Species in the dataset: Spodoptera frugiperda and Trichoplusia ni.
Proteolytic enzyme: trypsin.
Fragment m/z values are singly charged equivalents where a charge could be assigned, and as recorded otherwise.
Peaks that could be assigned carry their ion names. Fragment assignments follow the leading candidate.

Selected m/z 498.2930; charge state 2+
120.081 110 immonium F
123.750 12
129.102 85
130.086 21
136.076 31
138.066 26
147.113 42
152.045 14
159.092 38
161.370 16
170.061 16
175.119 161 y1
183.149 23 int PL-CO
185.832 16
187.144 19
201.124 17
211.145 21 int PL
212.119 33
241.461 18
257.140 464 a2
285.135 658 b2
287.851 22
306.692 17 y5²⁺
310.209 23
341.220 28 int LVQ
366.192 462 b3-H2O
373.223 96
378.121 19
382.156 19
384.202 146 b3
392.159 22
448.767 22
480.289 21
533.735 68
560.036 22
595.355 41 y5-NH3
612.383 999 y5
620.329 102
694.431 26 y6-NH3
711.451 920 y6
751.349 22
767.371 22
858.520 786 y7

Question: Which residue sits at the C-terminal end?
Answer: R = arginine.

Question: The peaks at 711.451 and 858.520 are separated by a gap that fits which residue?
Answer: With a residue mass of 147.068, phenylalanine (F) matches the gap of 147.069.

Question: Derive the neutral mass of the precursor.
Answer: In daltons, 994.571, from (m/z − 1.00728) × 2.

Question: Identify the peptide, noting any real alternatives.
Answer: HFVPLVQR
Match confidence: highly likely

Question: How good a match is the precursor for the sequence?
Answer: The calculated value is m/z 498.2929, and the resulting error is +0.2 ppm.

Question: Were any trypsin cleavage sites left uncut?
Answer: It has none.